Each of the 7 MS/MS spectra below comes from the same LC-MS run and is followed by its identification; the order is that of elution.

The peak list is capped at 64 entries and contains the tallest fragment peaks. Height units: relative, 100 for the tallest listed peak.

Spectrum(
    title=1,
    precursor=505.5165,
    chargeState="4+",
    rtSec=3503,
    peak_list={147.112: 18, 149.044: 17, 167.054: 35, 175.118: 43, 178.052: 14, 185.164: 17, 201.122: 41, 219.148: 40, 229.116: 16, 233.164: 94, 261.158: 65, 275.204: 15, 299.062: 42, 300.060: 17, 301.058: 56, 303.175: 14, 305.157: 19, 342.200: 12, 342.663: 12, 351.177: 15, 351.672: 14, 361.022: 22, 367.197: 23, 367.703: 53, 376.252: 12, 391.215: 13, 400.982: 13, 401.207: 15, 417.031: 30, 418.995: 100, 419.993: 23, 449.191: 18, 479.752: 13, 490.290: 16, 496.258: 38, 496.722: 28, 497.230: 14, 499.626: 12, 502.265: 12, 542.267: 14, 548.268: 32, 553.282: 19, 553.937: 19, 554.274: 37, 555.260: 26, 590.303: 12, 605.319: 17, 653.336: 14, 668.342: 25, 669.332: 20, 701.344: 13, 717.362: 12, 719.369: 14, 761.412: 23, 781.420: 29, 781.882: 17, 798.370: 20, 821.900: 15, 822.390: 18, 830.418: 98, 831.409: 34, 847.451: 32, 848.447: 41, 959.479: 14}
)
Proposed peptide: IFVPARNNMQSGVN[+0.9840]NTKK
How sure: 85%
Alternative assignments: IFVPARNNMQSGVNN[+0.9840]TKK (15%)
Same sequence; the site is what is uncertain.
Molecular formula: C86H143N27O27S
Calculated monoisotopic mass: 2018.0367 Da
Cleavages seen: 11 of 17
Neutral mass: 2018.037 Da
Stretches of unproven order: I1-F2, A5-N8, M9-Q10, G12-V13
Peak identities, taking the likeliest candidate:
* 147.112 = y1 +K
* 275.204 = y2 +K
* 376.252 = y3 +T
* 490.290 = y4 +N
* 605.319 = y5 +N[+0.9840]
* 761.412 = y7 +GV
* 848.447 = y8 +S
* 554.274 = y10^2+ +MQ
* 781.882 = y14^2+
* 830.418 = y15^2+ +P
* 553.937 = y15^3+
* 261.158 = b2 +IF
* 822.390 = b15^2+
* 831.409 = y8-17
* 959.479 = y9-17
* 479.752 = y9-18^2+
* 821.900 = y15-17^2+
* 781.420 = b7-17
* 391.215 = b7-17^2+
* 233.164 = a2
* 553.282 = int. PARNN

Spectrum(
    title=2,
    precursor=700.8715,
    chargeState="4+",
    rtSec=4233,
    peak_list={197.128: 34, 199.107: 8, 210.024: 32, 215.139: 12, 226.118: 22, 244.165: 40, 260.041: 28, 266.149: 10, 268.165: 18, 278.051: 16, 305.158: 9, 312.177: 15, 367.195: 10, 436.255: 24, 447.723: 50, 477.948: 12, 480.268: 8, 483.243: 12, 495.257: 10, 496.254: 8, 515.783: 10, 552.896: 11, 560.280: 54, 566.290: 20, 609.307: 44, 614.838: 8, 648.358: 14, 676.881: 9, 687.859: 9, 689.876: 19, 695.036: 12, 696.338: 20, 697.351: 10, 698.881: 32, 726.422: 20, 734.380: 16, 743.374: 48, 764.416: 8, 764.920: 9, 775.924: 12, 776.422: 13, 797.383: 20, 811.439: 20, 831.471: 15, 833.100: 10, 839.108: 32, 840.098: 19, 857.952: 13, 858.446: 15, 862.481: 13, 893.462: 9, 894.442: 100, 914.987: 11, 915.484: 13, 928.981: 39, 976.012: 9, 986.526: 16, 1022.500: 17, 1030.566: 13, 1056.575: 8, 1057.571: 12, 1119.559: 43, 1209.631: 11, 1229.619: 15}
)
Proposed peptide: ITAPPGTAAAPAKPAPPATPGAPTSPAEHR
How sure: 90%
Molecular formula: C124H198N36O38
Calculated monoisotopic mass: 2799.4668 Da
Cleavages seen: 12 of 29
Neutral mass: 2799.457 Da
Stretches of unproven order: I1-T2, P5-A15, P16-T19, P26-E28, H29-R30
Peak identities:
* 312.177 = y2 +HR
* 609.307 = y5 +PAE
* 305.158 = y5^2+
* 696.338 = y6 +S
* 797.383 = y7 +T
* 894.442 = y8 +P
* 447.723 = y8^2+
* 483.243 = y9^2+ +A
* 1022.500 = y10 +G
* 1119.559 = y11 +P
* 560.280 = y11^2+
* 743.374 = y15^2+
* 1209.631 = y26^2+
* 839.108 = y27^3+ +P
* 215.139 = b2 +IT
* 734.380 = y15-18^2+
* 197.128 = b2-18
* 268.165 = b3-18
* 199.107 = int. TP
* 226.118 = int. PGA
* 266.149 = int. APP
* 367.195 = int. TAPP
* 495.257 = int. PPGTAA

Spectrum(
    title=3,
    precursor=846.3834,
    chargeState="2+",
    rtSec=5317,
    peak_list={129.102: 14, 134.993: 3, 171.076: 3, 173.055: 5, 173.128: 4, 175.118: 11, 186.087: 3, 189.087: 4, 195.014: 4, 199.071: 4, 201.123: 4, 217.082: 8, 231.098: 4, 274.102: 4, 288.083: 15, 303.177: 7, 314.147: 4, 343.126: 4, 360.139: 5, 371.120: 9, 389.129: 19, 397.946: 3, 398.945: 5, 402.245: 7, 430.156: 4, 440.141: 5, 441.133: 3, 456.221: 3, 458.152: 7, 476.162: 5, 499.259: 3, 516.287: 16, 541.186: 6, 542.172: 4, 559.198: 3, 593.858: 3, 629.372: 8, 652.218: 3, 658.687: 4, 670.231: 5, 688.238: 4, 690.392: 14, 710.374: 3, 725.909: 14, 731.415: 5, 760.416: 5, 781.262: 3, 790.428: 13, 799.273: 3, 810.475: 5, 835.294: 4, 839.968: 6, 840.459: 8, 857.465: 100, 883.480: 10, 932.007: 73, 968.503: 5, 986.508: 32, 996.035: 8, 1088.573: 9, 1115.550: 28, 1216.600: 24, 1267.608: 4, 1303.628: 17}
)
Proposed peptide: N[+0.9840]GDTSTEEPMLNVQR
How sure: 99%
Molecular formula: C67H110N20O29S
Calculated monoisotopic mass: 1690.7468 Da
Cleavages seen: 13 of 14
Neutral mass: 1690.752 Da
Stretches of unproven order: N1-G2
Peak identities:
* 175.118 = y1 +R
* 303.177 = y2 +Q
* 402.245 = y3 +V
* 516.287 = y4 +N
* 629.372 = y5 +L
* 760.416 = y6 +M
* 857.465 = y7 +P
* 986.508 = y8 +E
* 1115.550 = y9 +E
* 1216.600 = y10 +T
* 1303.628 = y11 +S
* 173.055 = b2 +N[+0.9840]G
* 288.083 = b3 +D
* 389.129 = b4 +T
* 476.162 = b5 +S
* 835.294 = b8 +TEE
* 499.259 = y4-17
* 968.503 = y8-18
* 371.120 = b4-18
* 458.152 = b5-18
* 559.198 = b6-18
* 688.238 = b7-18
* 171.076 = int. TS-18
* 189.087 = int. TS
* 199.071 = int. DT-18
* 217.082 = int. DT
* 231.098 = int. TE
* 274.102 = int. GDT
* 360.139 = int. TEE

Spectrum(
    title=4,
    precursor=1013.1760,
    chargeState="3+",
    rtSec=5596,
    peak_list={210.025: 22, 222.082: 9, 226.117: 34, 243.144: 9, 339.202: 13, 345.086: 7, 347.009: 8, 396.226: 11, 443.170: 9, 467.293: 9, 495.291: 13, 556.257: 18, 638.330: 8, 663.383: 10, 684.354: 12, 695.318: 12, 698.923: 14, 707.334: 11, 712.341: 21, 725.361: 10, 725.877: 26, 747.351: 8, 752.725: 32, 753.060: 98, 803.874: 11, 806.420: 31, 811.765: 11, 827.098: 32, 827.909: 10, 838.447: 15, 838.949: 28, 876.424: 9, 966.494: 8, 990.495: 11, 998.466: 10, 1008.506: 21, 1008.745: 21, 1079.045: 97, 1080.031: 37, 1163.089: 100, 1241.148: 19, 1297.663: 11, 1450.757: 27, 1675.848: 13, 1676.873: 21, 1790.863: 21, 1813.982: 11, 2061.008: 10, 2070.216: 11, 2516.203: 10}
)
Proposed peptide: GC[+57.0215]PQLGVPAPPSEAPQPPEAHLPHSAAPAR selected as M+1
How sure: 90%
Molecular formula: C133H206N40O40S
Calculated monoisotopic mass: 3035.5036 Da
Cleavages seen: 8 of 29
Neutral mass: 3036.506 Da (M+1 peak)
Stretches of unproven order: G1-Q4, G6-V7, P8-A9, P10-A14, P15-Q16, P17-L22, P23-S25, A26-R30
Peak identities:
* 243.144 = y5^2+
* 806.420 = y8 +PHS
* 1450.757 = y14
* 725.877 = y14^2+
* 1675.848 = y16 +PQ
* 838.447 = y16^2+
* 1079.045 = y21^2+
* 1163.089 = y23^2+ +PA
* 1241.148 = y25^2+ +GV
* 1297.663 = y26^2+ +L
* 443.170 = b4
* 556.257 = b5 +L
* 712.341 = b7 +GV
* 695.318 = b7-17
* 339.202 = int. PQL
* 396.226 = int. PQLG
* 495.291 = int. PQLGV
* 838.949 = y16^2+ M+1

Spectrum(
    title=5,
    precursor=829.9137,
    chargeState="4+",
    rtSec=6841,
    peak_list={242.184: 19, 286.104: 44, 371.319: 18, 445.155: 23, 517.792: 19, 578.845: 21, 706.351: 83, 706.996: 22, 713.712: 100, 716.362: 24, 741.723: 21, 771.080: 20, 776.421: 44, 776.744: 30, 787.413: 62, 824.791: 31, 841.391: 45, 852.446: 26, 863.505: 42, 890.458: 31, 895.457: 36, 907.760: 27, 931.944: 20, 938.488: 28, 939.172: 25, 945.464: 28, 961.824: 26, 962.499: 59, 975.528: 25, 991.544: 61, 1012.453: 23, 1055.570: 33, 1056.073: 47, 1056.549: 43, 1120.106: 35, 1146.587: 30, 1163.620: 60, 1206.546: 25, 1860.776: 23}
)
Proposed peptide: DSTQAEEDLSEQEQNQLNVLKKHGYVVGR selected as M+2
How sure: 90%
Molecular formula: C139H224N42O52
Calculated monoisotopic mass: 3313.6175 Da
Cleavages seen: 7 of 28
Neutral mass: 3315.626 Da (M+2 peak)
Stretches of unproven order: D1-Q4, A5-L9, E13-V19, L20-K22, H23-R29
Peak identities:
* 787.413 = y7
* 578.845 = y10^2+ +LKK
* 991.544 = y17^2+
* 1055.570 = y18^2+ +Q
* 1120.106 = y19^2+ +E
* 1163.620 = y20^2+ +S
* 961.824 = y25^3+
* 286.104 = b3-18
* 445.155 = int. AEED
* 1056.073 = y18^2+ M+1

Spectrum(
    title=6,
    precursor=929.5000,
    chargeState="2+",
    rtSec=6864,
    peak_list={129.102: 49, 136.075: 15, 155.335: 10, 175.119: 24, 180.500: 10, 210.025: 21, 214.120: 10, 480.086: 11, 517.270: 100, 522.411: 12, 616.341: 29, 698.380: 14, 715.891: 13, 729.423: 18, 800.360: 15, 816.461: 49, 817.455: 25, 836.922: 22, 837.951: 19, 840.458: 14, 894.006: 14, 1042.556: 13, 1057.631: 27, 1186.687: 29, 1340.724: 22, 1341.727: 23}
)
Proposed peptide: ALGGEGWEKLSLVPSSAR selected as M+1
How sure: 90%
Molecular formula: C82H133N23O26
Calculated monoisotopic mass: 1855.9792 Da
Cleavages seen: 8 of 17
Neutral mass: 1856.985 Da (M+1 peak)
Stretches of unproven order: A1-L2, G3-W7, K9-L10, P14-A17
Peak identities:
* 175.119 = y1 +R
* 517.270 = y5
* 616.341 = y6 +V
* 729.423 = y7 +L
* 816.461 = y8 +S
* 1057.631 = y10 +KL
* 1186.687 = y11 +E
* 836.922 = y16^2+
* 800.360 = b8
* 1340.724 = b13
* 1341.727 = b13 M+1

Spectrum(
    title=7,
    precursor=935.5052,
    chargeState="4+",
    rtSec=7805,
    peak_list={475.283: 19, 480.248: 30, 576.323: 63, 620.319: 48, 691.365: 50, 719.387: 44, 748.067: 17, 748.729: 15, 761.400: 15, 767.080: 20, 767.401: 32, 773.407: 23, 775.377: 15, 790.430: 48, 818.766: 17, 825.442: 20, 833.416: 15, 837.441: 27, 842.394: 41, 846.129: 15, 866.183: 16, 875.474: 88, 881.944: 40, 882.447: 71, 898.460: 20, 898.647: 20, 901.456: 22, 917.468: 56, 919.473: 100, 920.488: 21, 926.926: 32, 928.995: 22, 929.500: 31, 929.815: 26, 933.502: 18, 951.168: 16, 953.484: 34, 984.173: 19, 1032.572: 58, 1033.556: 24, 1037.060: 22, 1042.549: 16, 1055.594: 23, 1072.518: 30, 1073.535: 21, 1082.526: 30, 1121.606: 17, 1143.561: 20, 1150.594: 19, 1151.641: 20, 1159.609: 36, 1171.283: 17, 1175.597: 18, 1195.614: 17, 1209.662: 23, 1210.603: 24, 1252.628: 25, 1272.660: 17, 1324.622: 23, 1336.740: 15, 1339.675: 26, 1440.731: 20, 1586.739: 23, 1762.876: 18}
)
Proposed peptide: ILPPGEVPLKDIYPKDVTPPQTSGYIEVTDLQSK selected as M+1
How sure: 90%
Molecular formula: C171H273N39O54
Calculated monoisotopic mass: 3736.9815 Da
Cleavages seen: 12 of 33
Neutral mass: 3737.992 Da (M+1 peak)
Stretches of unproven order: P3-T18, P20-Q21, T29-D30, L31-K34
Peak identities:
* 475.283 = y4
* 691.365 = y6 +TD
* 790.430 = y7 +V
* 919.473 = y8 +E
* 1032.572 = y9 +I
* 1195.614 = y10 +Y
* 1252.628 = y11 +G
* 1339.675 = y12 +S
* 1440.731 = y13 +T
* 833.416 = y15^2+ +PQ
* 1762.876 = y16 +P
* 881.944 = y16^2+
* 1171.283 = y32^3+
* 773.407 = y7-17
* 901.456 = y8-18
* 1143.561 = y21-17^2+
* 480.248 = int. PPGEV
* 882.447 = y16^2+ M+1

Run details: Species listed for the study: Homo sapiens and Mus musculus. The enzyme used for digestion was trypsin. Analysis was carried out on Q Exactive.